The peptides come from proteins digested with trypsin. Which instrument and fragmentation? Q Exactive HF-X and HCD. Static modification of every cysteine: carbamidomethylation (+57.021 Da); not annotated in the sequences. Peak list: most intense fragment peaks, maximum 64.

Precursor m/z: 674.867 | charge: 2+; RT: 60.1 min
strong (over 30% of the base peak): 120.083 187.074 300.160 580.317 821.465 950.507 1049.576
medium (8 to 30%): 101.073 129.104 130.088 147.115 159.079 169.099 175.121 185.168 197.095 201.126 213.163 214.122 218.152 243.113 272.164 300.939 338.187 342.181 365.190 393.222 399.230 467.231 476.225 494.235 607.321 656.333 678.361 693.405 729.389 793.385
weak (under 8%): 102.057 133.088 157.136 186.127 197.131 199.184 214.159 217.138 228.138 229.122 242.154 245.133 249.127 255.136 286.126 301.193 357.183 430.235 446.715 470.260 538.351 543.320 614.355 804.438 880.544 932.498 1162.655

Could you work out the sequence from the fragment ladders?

The precursor, m/z 674.867 with charge state 2+, has neutral mass 1347.719 Da.

The y series goes from the C-terminus, and its starting value is water plus a proton (19.018):
y1 175.121: +156.103 = R
y2 338.187: +163.066 = Y
y3 467.231: +129.044 = E
y4 580.317: +113.086 = L/I
y5 693.405: +113.088 = L/I
y6 821.465: +128.060 = Q
y7 950.507: +129.042 = E
y8 1049.576: +99.069 = V
y9 1162.655: +113.079 = L/I
How far from the last y ion to MH+? 186.07 = a gap, perhaps W, or A + D, or E + G

From a start of one proton (1.007), the b ions read from the N-terminal end:
b 187.074: +186.067 = a gap, perhaps W, or A + D, or E + G
b 300.160: +113.086 = L/I
b 399.230: +99.070 = V
b 656.333: +257.103 = a gap, perhaps A + W, or C(+57.02) + P, or E + Q

These steps get as far as <186.067>LVEQLLEYR, leaving the gaps open. L = Leu or Ile.

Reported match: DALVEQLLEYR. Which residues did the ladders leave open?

DA accounts for the 186.067 gap (calc. 186.064).
Whole peptide: calculated 1347.703 Da, measured 1347.719.

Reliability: 99%
Peak identities:
* 175.121 = y1
* 338.187 = y2
* 467.231 = y3
* 580.317 = y4
* 693.405 = y5
* 821.465 = y6
* 950.507 = y7
* 1049.576 = y8
* 1162.655 = y9
* 187.074 = b2
* 300.160 = b3
* 399.230 = b4
* 656.333 = b6
* 804.438 = y6-NH3
* 932.498 = y7-H2O
* 159.079 = a2
* 272.164 = a3
* 185.168 = internal LV-CO
* 201.126 = internal VE-CO
* 213.163 = internal LV
* 214.159 = internal QL-CO
* 229.122 = internal VE
* 242.154 = internal QL
* 357.183 = internal VEQ
* 101.073 = imm(Q)
* 102.057 = imm(E)